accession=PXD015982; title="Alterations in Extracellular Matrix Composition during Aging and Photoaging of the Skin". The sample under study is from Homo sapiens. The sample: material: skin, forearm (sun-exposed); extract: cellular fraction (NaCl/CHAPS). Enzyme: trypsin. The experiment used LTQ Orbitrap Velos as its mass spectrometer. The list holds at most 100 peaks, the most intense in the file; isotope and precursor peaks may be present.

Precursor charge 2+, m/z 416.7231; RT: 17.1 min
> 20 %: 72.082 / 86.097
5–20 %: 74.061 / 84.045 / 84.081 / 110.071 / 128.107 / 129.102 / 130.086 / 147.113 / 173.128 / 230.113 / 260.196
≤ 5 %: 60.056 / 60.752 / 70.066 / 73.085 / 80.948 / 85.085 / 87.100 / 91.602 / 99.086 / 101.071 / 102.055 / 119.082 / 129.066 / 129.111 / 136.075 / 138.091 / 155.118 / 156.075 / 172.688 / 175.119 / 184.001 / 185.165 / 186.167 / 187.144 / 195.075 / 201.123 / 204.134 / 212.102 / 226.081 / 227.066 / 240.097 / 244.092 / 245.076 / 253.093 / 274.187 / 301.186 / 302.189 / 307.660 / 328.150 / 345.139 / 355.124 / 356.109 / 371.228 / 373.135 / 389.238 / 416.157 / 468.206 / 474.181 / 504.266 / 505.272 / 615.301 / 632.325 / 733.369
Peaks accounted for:
72.08  imm V
73.09  imm V M+1
74.06  imm T
84.05  imm E-18
84.08  imm K-17
85.09  imm K-17 M+1
86.10  imm L/I
87.10  imm L/I M+1
101.07  imm Q
102.06  imm E
129.10  y1-18
130.09  y1-17
147.11  y1
173.13  a2
201.12  b2
212.10  int(TQ-18)
227.07  int(DE-18)
230.11  int(TQ)
244.09  int(QD)
245.08  int(DE)
260.20  y2
301.19  a3
307.66  y5-18^2+
345.14  int(TQD)
355.12  int(QDE-18)
371.23  y3-18
373.14  int(QDE)
389.24  y3
474.18  int(TQDE)
504.27  y4
505.27  y4 M+1
615.30  y5-17
632.33  y5
733.37  y6
Candidate sequences:
#1 VTQDELK (0.99)
Monoisotopic mass: 831.4338 Da; Precursor mass error: -2.6 ppm; Bonds covered: 6 of 6; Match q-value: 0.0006; Protein match: Nucleolin (NCL, P19338); Residues: 404-410; Species: Homo sapiens; Order taken from the database: none